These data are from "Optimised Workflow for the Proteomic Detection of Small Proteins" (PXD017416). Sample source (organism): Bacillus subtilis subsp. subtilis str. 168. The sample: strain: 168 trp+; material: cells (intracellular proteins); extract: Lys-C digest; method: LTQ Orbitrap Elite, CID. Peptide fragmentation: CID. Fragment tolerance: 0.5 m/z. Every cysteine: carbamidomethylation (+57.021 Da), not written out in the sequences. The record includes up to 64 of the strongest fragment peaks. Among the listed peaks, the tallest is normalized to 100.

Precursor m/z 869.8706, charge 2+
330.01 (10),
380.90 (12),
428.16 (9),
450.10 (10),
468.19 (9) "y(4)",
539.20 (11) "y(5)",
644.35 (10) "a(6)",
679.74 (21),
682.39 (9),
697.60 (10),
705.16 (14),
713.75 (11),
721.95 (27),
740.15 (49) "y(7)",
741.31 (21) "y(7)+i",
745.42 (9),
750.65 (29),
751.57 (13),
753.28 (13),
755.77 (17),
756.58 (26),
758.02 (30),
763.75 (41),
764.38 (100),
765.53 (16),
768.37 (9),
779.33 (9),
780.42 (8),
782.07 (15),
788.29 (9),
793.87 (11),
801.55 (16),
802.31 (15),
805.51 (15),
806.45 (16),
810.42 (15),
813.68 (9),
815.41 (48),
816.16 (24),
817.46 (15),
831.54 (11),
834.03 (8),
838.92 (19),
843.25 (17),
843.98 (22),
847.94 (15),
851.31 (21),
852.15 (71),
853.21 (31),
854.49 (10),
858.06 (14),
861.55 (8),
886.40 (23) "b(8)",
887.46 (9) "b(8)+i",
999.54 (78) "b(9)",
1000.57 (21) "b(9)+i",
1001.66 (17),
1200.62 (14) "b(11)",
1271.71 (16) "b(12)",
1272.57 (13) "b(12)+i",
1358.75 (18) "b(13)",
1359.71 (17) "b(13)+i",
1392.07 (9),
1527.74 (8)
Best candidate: YDAANHDVISNASCTT
Probability correct: 90%
Mods: only the fixed ones | Calculated monoisotopic mass: 1737.7264 Da | Protein's organism: Bacillus subtilis | Neutral mass: 1737.727 Da | Order taken from the database: Y1-V8, S10-N11, C14-T16